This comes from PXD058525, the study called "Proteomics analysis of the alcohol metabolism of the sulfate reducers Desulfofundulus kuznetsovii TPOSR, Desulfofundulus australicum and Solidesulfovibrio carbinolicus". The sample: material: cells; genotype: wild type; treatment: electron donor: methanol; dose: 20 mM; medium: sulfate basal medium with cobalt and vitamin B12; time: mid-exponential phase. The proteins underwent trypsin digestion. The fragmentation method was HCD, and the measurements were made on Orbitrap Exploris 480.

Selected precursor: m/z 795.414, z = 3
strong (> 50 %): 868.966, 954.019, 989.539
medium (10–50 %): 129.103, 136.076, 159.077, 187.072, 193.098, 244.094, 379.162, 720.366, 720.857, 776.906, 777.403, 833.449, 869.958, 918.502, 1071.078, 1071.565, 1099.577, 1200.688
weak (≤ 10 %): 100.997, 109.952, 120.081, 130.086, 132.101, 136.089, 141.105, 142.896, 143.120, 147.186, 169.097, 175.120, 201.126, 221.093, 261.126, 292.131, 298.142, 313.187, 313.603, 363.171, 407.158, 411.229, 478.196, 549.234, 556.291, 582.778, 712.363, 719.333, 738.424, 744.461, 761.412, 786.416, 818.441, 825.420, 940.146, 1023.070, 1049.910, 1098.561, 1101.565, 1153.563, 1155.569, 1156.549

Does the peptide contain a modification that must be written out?
No, none to report.

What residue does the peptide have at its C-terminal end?
R = arginine.

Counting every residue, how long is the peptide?
Residue count: 22.

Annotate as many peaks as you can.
{"175.120": "y(1) +R", "556.291": "y(4) +AFY", "720.366": "y(12)(2+)", "776.906": "y(13)(2+) +L", "833.449": "y(14)(2+) +L", "868.966": "y(15)(2+) +A", "918.502": "y(16)(2+) +V", "954.019": "y(17)(2+) +A", "989.539": "y(18)(2+) +A", "1071.078": "y(19)(2+) +Y", "1099.577": "y(20)(2+) +G", "187.072": "b(2) +DA", "244.094": "b(3) +G", "407.158": "b(4) +Y", "478.196": "b(5) +A", "549.234": "b(6) +A", "719.333": "b(8) +VA", "159.077": "a(2)", "379.162": "a(4)", "193.098": "int. GY-28", "221.093": "int. GY", "292.131": "int. AGY", "313.187": "int. AAVA", "363.171": "int. AGYA", "120.081": "F immonium", "136.076": "Y immonium", "777.403": "y(13)(2+) isotope"}

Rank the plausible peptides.
DAGYAAVALLGARPLMEEAFYR (0.99)

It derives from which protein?
Aspartate/glutamate racemase (C3Y92_00705, A0A4P6HFW8, Solidesulfovibrio carbinolicus), residues 114 to 135.

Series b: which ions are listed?
b2, b3, b4, b5, b6 and b8.

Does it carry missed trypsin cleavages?
None present.

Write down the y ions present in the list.
y1, y4, y12, y13, y14, y15, y16, y17, y18, y19 and y20.